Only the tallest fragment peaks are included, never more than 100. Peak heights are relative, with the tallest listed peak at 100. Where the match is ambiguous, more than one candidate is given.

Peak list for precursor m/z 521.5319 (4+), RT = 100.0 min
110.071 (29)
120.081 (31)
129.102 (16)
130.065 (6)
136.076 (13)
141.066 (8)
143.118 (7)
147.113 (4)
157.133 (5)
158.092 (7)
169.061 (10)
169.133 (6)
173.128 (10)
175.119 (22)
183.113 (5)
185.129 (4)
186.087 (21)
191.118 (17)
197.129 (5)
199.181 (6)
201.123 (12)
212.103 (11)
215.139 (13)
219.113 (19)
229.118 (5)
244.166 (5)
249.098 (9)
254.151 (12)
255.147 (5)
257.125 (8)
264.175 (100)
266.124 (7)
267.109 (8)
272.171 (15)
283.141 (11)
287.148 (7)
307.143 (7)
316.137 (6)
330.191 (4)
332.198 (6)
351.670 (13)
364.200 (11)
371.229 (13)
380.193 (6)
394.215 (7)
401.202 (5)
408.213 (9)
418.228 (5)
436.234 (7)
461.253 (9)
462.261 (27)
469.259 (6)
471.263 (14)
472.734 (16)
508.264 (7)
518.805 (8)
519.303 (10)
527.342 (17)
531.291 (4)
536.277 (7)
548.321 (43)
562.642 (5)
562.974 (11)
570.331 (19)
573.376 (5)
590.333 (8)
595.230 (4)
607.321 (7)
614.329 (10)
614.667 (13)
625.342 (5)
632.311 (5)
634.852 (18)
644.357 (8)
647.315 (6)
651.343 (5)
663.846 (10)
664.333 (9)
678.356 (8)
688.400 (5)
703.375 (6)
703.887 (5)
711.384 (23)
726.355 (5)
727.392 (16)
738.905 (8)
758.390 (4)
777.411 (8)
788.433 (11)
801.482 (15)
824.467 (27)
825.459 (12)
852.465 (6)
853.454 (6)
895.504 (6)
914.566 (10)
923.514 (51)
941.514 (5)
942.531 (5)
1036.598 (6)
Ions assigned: y1+ (175.119) | y2+ (272.171) | y4+ (527.342) | y4++ (264.175) | y8+ (941.514) | y8++ (471.263) | y10++ (570.331) | y11++ (634.852) | y12++ (703.375) | y12+++ (469.259) | y13++ (738.905) | y14++ (788.433) | y15++ (852.465) | y16+++ (614.329) | b3+ (380.193) | b5+ (607.321) | b6+ (678.356) | b7++ (408.213) | b8++ (472.734) | y1-NH3+ (158.092) | y2-NH3+ (255.147) | y5-NH3+ (625.342) | y7-NH3+ (853.454) | y8-H2O+ (923.514) | y8-H2O++ (462.261) | a2+ (215.139) | internal-HQVA (436.234) | imm. H (110.071) | y16+++ iso1 (614.667)
ID: IEHQVAHEVVAEVDVRPR
Confidence: near certain, 99%
Modifications: none; Theoretical neutral mass: 2082.0970 Da; Error: +0.7 ppm; Bond coverage: 11 of 17; Source protein: Putative ligase Rv1013 (pks16, O05598); Taxon: Mycobacterium tuberculosis; Precursor neutral mass: 2082.098 Da

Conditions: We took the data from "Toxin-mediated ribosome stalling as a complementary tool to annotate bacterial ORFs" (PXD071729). Taxonomy: Mycobacterium tuberculosis H37Rv. Protease for the digest: trypsin. Analysis was carried out on Orbitrap Eclipse.